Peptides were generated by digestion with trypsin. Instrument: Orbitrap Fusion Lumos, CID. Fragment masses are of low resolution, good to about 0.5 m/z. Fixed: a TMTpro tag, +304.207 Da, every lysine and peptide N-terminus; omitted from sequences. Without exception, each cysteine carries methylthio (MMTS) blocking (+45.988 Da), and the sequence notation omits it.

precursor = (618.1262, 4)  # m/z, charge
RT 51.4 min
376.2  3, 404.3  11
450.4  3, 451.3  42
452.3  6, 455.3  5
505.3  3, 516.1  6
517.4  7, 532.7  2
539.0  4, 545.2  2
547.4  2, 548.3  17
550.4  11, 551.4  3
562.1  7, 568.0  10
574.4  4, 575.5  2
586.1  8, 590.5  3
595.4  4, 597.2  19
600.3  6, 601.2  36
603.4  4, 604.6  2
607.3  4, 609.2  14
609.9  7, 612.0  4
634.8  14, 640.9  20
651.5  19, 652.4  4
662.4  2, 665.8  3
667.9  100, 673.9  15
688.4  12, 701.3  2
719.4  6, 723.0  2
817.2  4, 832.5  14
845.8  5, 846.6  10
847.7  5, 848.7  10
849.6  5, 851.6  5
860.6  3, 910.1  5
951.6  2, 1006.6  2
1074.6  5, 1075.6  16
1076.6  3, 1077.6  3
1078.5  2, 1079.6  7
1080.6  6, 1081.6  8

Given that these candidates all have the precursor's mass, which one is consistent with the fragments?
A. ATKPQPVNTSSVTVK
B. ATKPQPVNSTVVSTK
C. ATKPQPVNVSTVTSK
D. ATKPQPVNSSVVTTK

Which one? A, ATKPQPVNTSSVTVK. b and y ions with a match: 13 for A, 10 for B, 9 for C and 10 for D.

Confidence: 0.99
Fragment matches:
* 376.2 = b1
* 451.3 = y1
* 452.3 = y1 M+1
* 550.4 = y2
* 551.4 = y2 M+1
* 568.0 = b5^2
* 651.5 = y3
* 652.4 = y3 M+1
* 667.9 = y10^2
* 860.6 = b11^2
* 910.1 = b12^2
* 1006.6 = b4